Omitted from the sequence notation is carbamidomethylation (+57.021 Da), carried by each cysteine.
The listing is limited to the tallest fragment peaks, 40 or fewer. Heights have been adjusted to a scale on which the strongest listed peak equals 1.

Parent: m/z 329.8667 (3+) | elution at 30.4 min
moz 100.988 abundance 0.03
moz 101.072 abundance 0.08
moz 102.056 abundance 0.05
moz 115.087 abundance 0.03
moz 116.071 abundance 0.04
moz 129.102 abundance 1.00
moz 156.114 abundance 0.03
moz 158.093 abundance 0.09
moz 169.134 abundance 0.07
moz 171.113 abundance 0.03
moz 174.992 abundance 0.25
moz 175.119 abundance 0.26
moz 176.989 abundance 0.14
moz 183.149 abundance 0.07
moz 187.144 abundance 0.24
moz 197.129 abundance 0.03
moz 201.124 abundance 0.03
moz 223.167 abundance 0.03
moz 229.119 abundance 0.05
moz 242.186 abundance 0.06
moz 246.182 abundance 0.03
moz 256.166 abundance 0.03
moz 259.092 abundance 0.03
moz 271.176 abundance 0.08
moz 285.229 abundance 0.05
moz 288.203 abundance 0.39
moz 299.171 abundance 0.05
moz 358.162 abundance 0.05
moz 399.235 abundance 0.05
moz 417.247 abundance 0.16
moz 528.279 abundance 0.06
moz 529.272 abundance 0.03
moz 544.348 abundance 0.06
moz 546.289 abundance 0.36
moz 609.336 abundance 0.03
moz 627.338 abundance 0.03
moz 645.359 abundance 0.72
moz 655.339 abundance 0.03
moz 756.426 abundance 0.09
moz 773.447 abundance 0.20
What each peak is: 175.119: y1 +R; 288.203: y2 +L; 417.247: y3 +E; 546.289: y4 +E; 645.359: y5 +V; 773.447: y6 +K; 158.093: y1-NH3; 271.176: y2-NH3; 399.235: y3-H2O; 528.279: y4-H2O; 756.426: y6-NH3; 197.129: b2-H2O; 187.144: a2; 201.124: int VE-CO; 229.119: int VE; 242.186: int LK; 259.092: int EE; 358.162: int VEE; 102.056: imm(E)
Putative IDs: {"TLKVEELR": "99%"}
Mods: none | Molecular formula: C43H78N12O14 | Theoretical neutral mass: 986.5760 Da | Precursor mass error: +2.2 ppm | Share of listed intensity explained: 58% | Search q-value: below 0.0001 | Protein: Oligopeptidase F (pepF, A0A0B7GXV6)

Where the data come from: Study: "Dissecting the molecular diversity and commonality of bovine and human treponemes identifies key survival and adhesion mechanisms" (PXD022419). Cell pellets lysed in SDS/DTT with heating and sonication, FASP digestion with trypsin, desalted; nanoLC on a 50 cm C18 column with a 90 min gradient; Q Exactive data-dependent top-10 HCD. Sample conditions: material: cell pellet. The digesting enzyme was trypsin. MS instrument: Q Exactive.